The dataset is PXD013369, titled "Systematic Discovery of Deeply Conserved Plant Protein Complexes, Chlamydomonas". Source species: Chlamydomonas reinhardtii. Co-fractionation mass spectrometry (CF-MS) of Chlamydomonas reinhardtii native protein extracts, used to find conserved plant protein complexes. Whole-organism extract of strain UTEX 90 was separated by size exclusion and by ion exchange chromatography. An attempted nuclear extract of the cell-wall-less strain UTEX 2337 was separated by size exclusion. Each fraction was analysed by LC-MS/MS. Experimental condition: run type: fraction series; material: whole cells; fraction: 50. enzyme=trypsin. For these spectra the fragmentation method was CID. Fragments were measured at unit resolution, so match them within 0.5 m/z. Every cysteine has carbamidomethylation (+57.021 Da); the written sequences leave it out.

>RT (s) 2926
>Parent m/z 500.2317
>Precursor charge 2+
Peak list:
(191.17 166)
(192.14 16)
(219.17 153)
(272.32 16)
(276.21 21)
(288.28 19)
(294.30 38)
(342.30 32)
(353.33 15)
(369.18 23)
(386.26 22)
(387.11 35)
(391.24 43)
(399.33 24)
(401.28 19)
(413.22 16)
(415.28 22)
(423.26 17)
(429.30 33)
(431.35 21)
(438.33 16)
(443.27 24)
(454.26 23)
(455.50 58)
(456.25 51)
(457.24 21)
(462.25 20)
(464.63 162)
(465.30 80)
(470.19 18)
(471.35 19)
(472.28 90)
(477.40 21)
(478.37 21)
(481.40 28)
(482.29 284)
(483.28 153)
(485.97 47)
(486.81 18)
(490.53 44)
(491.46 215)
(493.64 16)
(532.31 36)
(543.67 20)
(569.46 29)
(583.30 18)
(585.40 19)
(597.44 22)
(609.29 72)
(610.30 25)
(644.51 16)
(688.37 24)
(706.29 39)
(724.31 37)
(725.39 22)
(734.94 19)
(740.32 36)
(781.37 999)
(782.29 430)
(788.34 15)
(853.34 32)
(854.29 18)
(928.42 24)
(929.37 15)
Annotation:
| m/z | ion |
|---|---|
| 294.30 | y2+ |
| 423.26 | y3+ |
| 609.29 | y4+ |
| 724.31 | y5+ |
| 781.37 | y6+ |
| 928.42 | y7+ |
| 464.63 | y7++ |
| 219.17 | b2+ |
| 853.34 | b7+ |
| 688.37 | b6-H2O+ |
| 191.17 | a2+ |
| 491.46 | p-H2O++ |
| 610.30 | y4+ iso1 |
| 725.39 | y5+ iso1 |
| 782.29 | y6+ iso1 |
| 854.29 | b7+ iso1 |
| 929.37 | y7+ iso1 |
Leading candidate: AFGDWEFK
P(correct): 0.99
Mods: none; Calculated monoisotopic mass: 998.4498 Da; Precursor error: -0.9 ppm; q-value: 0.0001; Source protein: protein-serine/threonine phosphatase (CHLRE_04g218150v5, A0A2K3DU16); Location: 290-297; Species: Chlamydomonas reinhardtii; Measured neutral mass: 998.449 Da; Residues the ladder does not order: none